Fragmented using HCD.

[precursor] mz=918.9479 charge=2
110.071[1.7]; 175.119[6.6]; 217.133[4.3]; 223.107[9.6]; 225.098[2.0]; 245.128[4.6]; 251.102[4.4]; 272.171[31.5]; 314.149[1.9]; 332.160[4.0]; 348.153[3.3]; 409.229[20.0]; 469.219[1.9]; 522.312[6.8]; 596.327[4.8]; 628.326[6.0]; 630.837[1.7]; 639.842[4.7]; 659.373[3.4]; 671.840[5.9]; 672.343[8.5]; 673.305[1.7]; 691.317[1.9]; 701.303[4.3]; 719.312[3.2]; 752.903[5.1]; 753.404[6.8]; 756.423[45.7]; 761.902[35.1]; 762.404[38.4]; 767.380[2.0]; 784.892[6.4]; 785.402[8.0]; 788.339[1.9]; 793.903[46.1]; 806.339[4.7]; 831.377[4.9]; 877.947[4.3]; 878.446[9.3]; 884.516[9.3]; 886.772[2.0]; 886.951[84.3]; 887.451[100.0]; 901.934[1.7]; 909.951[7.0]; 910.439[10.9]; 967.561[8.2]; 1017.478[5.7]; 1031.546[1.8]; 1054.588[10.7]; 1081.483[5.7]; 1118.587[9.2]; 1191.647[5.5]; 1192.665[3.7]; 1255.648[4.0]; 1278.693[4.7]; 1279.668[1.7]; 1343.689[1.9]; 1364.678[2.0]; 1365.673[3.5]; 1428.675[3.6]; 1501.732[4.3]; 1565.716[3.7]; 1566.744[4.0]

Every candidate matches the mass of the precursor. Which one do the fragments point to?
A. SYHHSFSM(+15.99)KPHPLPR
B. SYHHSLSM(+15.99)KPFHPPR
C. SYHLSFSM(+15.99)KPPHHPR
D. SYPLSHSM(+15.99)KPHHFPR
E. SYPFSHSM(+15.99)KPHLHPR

The answer is E.

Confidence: very high
Peak annotations: 887.451 [precursor-CH4SO(2+) 13C], 886.951 [precursor-CH4SO(2+)], 793.903 [y13(2+)], 756.423 [y6], 762.404 [y13-CH4SO(2+) 13C], 761.902 [y13-CH4SO(2+)], 272.171 [y2], 409.229 [y3], 910.439 [precursor-NH3(2+)], 1054.588 [y9-CH4SO], 223.107 [a2], 884.516 [y7], 1118.587 [y9], 672.343 [y11(2+) 13C], 967.561 [y8-CH4SO], 909.951 [precursor-H2O(2+)], 522.312 [y4], 175.119 [y1], 784.892 [y13-H2O(2+)], 628.326 [y10(2+)], 671.840 [y11(2+)], 1081.483 [b9], 1017.478 [b9-CH4SO], 1191.647 [y10-CH4SO], 596.327 [y10-CH4SO(2+)], 806.339 [b7], 639.842 [y11-CH4SO(2+)], 245.128 [int. PF], 251.102 [b2], 1501.732 [b13-CH4SO], 217.133 [int. PF-CO], 701.303 [b6-H2O], 332.160 [int. PFS], 1255.648 [y10], 1565.716 [b13], 1428.675 [b12], 659.373 [y5], 348.153 [b3], 719.312 [b6], 225.098 [int. SH], 1364.678 [b12-CH4SO], 788.339 [b7-H2O], 469.219 [int. PFSH], 691.317 [a6], 314.149 [int. PFS-H2O], 1031.546 [y8], 110.071 [imm H]